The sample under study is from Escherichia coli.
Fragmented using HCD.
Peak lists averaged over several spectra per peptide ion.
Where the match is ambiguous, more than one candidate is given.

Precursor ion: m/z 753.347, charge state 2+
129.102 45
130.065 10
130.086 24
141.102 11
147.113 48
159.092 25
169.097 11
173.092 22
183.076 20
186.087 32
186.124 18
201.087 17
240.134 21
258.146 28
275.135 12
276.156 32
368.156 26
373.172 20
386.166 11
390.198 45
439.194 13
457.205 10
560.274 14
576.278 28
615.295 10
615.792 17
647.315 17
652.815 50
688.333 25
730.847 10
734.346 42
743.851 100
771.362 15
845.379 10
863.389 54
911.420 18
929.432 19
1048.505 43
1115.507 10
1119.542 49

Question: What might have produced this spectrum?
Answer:
1) EAGQAK[+58.0055]ESAWNEK, 0.99

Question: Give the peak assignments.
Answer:
y1-H2O 129.102
y1-NH3 130.086
y1 147.113
imm W 159.092
a2 173.092
b2-H2O 183.076
int(GQ) 186.087
b2 201.087
y2-H2O 258.146
y2 276.156
b4-H2O 368.156
y3-NH3 373.172
b4 386.166
y3 390.198
b5-H2O 439.194
b5 457.205
y4 576.278
y5 647.315
y6 734.346
y7-H2O 845.379
y7 863.389